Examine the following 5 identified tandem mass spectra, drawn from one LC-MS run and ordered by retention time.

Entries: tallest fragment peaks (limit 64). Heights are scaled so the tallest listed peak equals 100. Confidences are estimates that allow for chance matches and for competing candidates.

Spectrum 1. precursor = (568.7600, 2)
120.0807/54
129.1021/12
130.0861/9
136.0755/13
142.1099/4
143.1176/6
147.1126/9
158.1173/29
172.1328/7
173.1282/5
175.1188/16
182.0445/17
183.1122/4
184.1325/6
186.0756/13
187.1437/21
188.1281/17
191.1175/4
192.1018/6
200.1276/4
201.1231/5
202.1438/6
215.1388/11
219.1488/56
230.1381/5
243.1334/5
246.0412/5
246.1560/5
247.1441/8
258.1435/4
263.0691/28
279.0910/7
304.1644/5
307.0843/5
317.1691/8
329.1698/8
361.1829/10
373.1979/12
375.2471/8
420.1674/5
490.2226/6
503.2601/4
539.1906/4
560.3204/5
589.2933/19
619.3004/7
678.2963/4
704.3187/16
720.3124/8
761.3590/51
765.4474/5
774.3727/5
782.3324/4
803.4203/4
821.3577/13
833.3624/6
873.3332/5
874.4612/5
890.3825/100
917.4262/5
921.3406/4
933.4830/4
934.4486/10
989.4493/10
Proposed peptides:
#1 FVGQ(deam)DVEGER (prob. 0.99)
Protein match: CTP synthase 1 (CTPS1, P17812)
Position in protein: 499-508
Protein's organism: Homo sapiens
Precursor neutral mass: 1135.505 Da
Ions assigned:
120.0807/54 "imm F"
129.1021/12 "none"
130.0861/9 "none"
136.0755/13 "none"
142.1099/4 "none"
143.1176/6 "none"
147.1126/9 "none"
158.1173/29 "none"
172.1328/7 "none"
173.1282/5 "none"
175.1188/16 "y1"
182.0445/17 "none"
183.1122/4 "none"
184.1325/6 "none"
186.0756/13 "none"
187.1437/21 "none"
188.1281/17 "none"
191.1175/4 "none"
192.1018/6 "none"
200.1276/4 "none"
201.1231/5 "none"
202.1438/6 "none"
215.1388/11 "none"
219.1488/56 "a2"
230.1381/5 "none"
243.1334/5 "none"
246.0412/5 "none"
246.1560/5 "none"
247.1441/8 "b2"
258.1435/4 "none"
263.0691/28 "none"
279.0910/7 "none"
304.1644/5 "b3"
307.0843/5 "none"
317.1691/8 "none"
329.1698/8 "none"
361.1829/10 "y3"
373.1979/12 "none"
375.2471/8 "none"
420.1674/5 "none"
490.2226/6 "y4"
503.2601/4 "none"
539.1906/4 "none"
560.3204/5 "none"
589.2933/19 "y5"
619.3004/7 "none"
678.2963/4 "none"
704.3187/16 "y6"
720.3124/8 "none"
761.3590/51 "none"
765.4474/5 "none"
774.3727/5 "none"
782.3324/4 "none"
803.4203/4 "none"
821.3577/13 "none"
833.3624/6 "b8"
873.3332/5 "none"
874.4612/5 "none"
890.3825/100 "y8"
917.4262/5 "none"
921.3406/4 "none"
933.4830/4 "none"
934.4486/10 "none"
989.4493/10 "y9"

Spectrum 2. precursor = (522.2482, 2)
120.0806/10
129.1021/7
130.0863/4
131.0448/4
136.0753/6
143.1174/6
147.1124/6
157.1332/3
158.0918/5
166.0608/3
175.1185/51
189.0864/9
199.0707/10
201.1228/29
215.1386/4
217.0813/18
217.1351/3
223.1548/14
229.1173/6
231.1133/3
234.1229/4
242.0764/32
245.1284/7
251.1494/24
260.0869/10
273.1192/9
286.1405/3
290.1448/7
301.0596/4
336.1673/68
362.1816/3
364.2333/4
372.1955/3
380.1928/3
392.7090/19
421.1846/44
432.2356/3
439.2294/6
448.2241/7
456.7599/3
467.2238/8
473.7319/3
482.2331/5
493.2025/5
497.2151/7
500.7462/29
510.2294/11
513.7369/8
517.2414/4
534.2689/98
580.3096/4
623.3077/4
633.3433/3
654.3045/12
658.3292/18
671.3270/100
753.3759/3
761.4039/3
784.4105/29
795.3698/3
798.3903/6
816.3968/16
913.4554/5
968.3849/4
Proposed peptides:
#1 (carb)-SELHLMDR (prob. 0.99)
Protein match: Leucine-rich PPR motif-containing protein, mitochondrial (LRPPRC, P42704)
Position in protein: 296-303
Protein's organism: Homo sapiens
Precursor neutral mass: 1042.482 Da
Ions assigned:
120.0806/10 "none"
129.1021/7 "none"
130.0863/4 "none"
131.0448/4 "b1"
136.0753/6 "none"
143.1174/6 "none"
147.1124/6 "none"
157.1332/3 "none"
158.0918/5 "y1-17"
166.0608/3 "none"
175.1185/51 "y1"
189.0864/9 "none"
199.0707/10 "none"
201.1228/29 "none"
215.1386/4 "none"
217.0813/18 "none"
217.1351/3 "none"
223.1548/14 "internal LH-28"
229.1173/6 "none"
231.1133/3 "none"
234.1229/4 "none"
242.0764/32 "b2-18"
245.1284/7 "none"
251.1494/24 "internal LH"
260.0869/10 "b2"
273.1192/9 "y2-17"
286.1405/3 "none"
290.1448/7 "y2"
301.0596/4 "none"
336.1673/68 "y5^2"
362.1816/3 "internal ELH-18"
364.2333/4 "internal LHL"
372.1955/3 "none"
380.1928/3 "internal ELH"
392.7090/19 "y6^2"
421.1846/44 "y3"
432.2356/3 "none"
439.2294/6 "none"
448.2241/7 "y7-18^2"
456.7599/3 "none"
467.2238/8 "none"
473.7319/3 "none"
482.2331/5 "a4"
493.2025/5 "none"
497.2151/7 "internal HLMD"
500.7462/29 "none"
510.2294/11 "b4"
513.7369/8 "precursor-17^2"
517.2414/4 "y4-17"
534.2689/98 "y4"
580.3096/4 "none"
623.3077/4 "b5"
633.3433/3 "none"
654.3045/12 "y5-17"
658.3292/18 "none"
671.3270/100 "y5"
753.3759/3 "none"
761.4039/3 "none"
784.4105/29 "y6"
795.3698/3 "none"
798.3903/6 "none"
816.3968/16 "none"
913.4554/5 "y7"
968.3849/4 "none"

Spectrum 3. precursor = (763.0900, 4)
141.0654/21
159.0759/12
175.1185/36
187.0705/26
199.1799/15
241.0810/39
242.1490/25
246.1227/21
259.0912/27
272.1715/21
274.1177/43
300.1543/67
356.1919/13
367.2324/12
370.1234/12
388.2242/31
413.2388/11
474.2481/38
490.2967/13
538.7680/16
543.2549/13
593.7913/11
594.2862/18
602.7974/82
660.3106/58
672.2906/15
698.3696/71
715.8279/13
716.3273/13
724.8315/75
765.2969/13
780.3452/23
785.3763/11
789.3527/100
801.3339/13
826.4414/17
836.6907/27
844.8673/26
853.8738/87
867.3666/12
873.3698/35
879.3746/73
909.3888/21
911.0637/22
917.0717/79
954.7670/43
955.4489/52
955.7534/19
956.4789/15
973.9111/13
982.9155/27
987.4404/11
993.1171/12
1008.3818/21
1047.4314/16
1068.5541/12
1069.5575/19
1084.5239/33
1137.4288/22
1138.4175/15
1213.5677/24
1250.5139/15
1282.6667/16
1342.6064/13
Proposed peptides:
#1 ADLLQREEEEEEEEDQEGDRETTIR as its M+1 isotope (prob. 0.90)
Protein match: Periodic tryptophan protein 2 homolog (PWP2, Q15269)
Position in protein: 234-258
Protein's organism: Homo sapiens
Precursor neutral mass: 3048.331 Da (M+1 peak)
Ions assigned:
141.0654/21 "none"
159.0759/12 "a2"
175.1185/36 "y1"
187.0705/26 "b2"
199.1799/15 "none"
241.0810/39 "internal EE-18"
242.1490/25 "internal LQ"
246.1227/21 "none"
259.0912/27 "internal EE"
272.1715/21 "none"
274.1177/43 "none"
300.1543/67 "b3"
356.1919/13 "none"
367.2324/12 "none"
370.1234/12 "none"
388.2242/31 "y6^2"
413.2388/11 "b4"
474.2481/38 "y8^2"
490.2967/13 "y4"
538.7680/16 "y9^2"
543.2549/13 "none"
593.7913/11 "y10-18^2"
594.2862/18 "y10-17^2"
602.7974/82 "y10^2"
660.3106/58 "y11^2"
672.2906/15 "none"
698.3696/71 "none"
715.8279/13 "y12-18^2"
716.3273/13 "y23^4"
724.8315/75 "y12^2"
765.2969/13 "none"
780.3452/23 "y13-18^2"
785.3763/11 "none"
789.3527/100 "y13^2"
801.3339/13 "none"
826.4414/17 "b7"
836.6907/27 "y20^3"
844.8673/26 "y14-18^2"
853.8738/87 "y14^2"
867.3666/12 "none"
873.3698/35 "none"
879.3746/73 "y21^3"
909.3888/21 "y15-18^2"
911.0637/22 "none"
917.0717/79 "y22^3"
954.7670/43 "y23^3"
955.4489/52 "none"
955.7534/19 "none"
956.4789/15 "none"
973.9111/13 "y16-18^2"
982.9155/27 "y16^2"
987.4404/11 "none"
993.1171/12 "none"
1008.3818/21 "none"
1047.4314/16 "y17^2"
1068.5541/12 "none"
1069.5575/19 "none"
1084.5239/33 "b9"
1137.4288/22 "none"
1138.4175/15 "none"
1213.5677/24 "b10"
1250.5139/15 "none"
1282.6667/16 "none"
1342.6064/13 "b11"

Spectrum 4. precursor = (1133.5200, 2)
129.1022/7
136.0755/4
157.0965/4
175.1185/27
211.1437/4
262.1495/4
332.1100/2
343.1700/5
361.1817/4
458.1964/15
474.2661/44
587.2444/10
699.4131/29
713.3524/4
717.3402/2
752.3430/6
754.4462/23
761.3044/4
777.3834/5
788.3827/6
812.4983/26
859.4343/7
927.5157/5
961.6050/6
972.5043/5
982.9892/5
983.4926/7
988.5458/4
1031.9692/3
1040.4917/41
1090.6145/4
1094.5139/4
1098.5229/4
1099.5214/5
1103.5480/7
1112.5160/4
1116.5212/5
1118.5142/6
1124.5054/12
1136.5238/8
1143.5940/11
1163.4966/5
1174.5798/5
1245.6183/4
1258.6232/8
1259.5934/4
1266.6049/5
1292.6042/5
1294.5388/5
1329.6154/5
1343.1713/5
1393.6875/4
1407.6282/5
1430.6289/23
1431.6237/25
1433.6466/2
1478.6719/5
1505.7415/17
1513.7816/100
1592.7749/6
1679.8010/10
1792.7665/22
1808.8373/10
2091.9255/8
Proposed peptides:
#1 ADRDESSPYAAMLAAQDVAQ(deam)R (prob. 0.99)
Protein match: Small ribosomal subunit protein uS11 (RPS14, P62263)
Position in protein: 64-84
Protein's organism: Homo sapiens
Precursor neutral mass: 2265.025 Da
Ions assigned:
129.1022/7 "none"
136.0755/4 "imm Y"
157.0965/4 "none"
175.1185/27 "y1"
211.1437/4 "none"
262.1495/4 "none"
332.1100/2 "internal DES"
343.1700/5 "b3"
361.1817/4 "none"
458.1964/15 "b4"
474.2661/44 "y4"
587.2444/10 "b5"
699.4131/29 "none"
713.3524/4 "none"
717.3402/2 "y6"
752.3430/6 "none"
754.4462/23 "none"
761.3044/4 "b7"
777.3834/5 "none"
788.3827/6 "y7"
812.4983/26 "none"
859.4343/7 "y8"
927.5157/5 "none"
961.6050/6 "none"
972.5043/5 "y9"
982.9892/5 "none"
983.4926/7 "none"
988.5458/4 "none"
1031.9692/3 "y19-17^2"
1040.4917/41 "y19^2"
1090.6145/4 "none"
1094.5139/4 "none"
1098.5229/4 "none"
1099.5214/5 "none"
1103.5480/7 "y10"
1112.5160/4 "none"
1116.5212/5 "none"
1118.5142/6 "none"
1124.5054/12 "precursor-18^2"
1136.5238/8 "none"
1143.5940/11 "none"
1163.4966/5 "b11"
1174.5798/5 "y11"
1245.6183/4 "y12"
1258.6232/8 "none"
1259.5934/4 "none"
1266.6049/5 "none"
1292.6042/5 "none"
1294.5388/5 "b12"
1329.6154/5 "none"
1343.1713/5 "none"
1393.6875/4 "none"
1407.6282/5 "b13"
1430.6289/23 "none"
1431.6237/25 "none"
1433.6466/2 "none"
1478.6719/5 "b14"
1505.7415/17 "y14"
1513.7816/100 "none"
1592.7749/6 "y15"
1679.8010/10 "y16"
1792.7665/22 "b17"
1808.8373/10 "y17"
2091.9255/8 "b20"

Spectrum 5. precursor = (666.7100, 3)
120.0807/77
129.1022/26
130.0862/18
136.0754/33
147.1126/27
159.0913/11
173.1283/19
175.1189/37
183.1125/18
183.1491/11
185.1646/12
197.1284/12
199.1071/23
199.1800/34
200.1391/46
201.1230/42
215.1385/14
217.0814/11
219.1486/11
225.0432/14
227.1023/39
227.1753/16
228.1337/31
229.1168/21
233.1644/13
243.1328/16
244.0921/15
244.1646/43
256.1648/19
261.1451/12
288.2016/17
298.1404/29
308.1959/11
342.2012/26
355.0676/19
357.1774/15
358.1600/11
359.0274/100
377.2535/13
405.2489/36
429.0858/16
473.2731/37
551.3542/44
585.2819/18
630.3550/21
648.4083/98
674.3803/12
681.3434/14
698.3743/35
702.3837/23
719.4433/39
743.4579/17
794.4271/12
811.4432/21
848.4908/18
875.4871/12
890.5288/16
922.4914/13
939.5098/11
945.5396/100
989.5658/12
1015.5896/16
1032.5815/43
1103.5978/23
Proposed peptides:
#1 LLDLENIQIPEAPPPIPK as its M+1 isotope (prob. 0.90)
Protein match: Engulfment and cell motility protein 2 (ELMO2, Q96JJ3)
Position in protein: 691-708
Protein's organism: Homo sapiens
Precursor neutral mass: 1997.108 Da (M+1 peak)
Ions assigned:
120.0807/77 "none"
129.1022/26 "y1-18"
130.0862/18 "y1-17"
136.0754/33 "none"
147.1126/27 "y1"
159.0913/11 "none"
173.1283/19 "none"
175.1189/37 "none"
183.1125/18 "none"
183.1491/11 "none"
185.1646/12 "none"
197.1284/12 "none"
199.1071/23 "none"
199.1800/34 "a2"
200.1391/46 "none"
201.1230/42 "none"
215.1385/14 "none"
217.0814/11 "none"
219.1486/11 "none"
225.0432/14 "none"
227.1023/39 "none"
227.1753/16 "b2"
228.1337/31 "none"
229.1168/21 "none"
233.1644/13 "none"
243.1328/16 "none"
244.0921/15 "none"
244.1646/43 "y2"
256.1648/19 "none"
261.1451/12 "none"
288.2016/17 "none"
298.1404/29 "internal PEA"
308.1959/11 "internal PPI"
342.2012/26 "b3"
355.0676/19 "none"
357.1774/15 "internal LEN"
358.1600/11 "internal DLE"
359.0274/100 "none"
377.2535/13 "none"
405.2489/36 "internal PPPI"
429.0858/16 "none"
473.2731/37 "y9^2"
551.3542/44 "y5"
585.2819/18 "none"
630.3550/21 "none"
648.4083/98 "y6"
674.3803/12 "none"
681.3434/14 "b6-17"
698.3743/35 "b6"
702.3837/23 "none"
719.4433/39 "y7"
743.4579/17 "none"
794.4271/12 "b7-17"
811.4432/21 "none"
848.4908/18 "y8"
875.4871/12 "none"
890.5288/16 "none"
922.4914/13 "b8-17"
939.5098/11 "b8"
945.5396/100 "y9"
989.5658/12 "none"
1015.5896/16 "none"
1032.5815/43 "none"
1103.5978/23 "none"

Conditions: organism=Homo sapiens. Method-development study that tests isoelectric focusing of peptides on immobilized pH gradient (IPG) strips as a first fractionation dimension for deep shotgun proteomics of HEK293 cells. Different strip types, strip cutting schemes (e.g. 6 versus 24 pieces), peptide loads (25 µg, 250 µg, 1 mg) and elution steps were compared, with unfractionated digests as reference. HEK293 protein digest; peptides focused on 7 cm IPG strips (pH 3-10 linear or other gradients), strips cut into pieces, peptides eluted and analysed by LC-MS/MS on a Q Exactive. Recorded for this sample: run type: fraction series; strain: HEK293; material: cells; dose: 250 µg peptide; fraction: 02. Digestion was done with trypsin. Fragmented by HCD.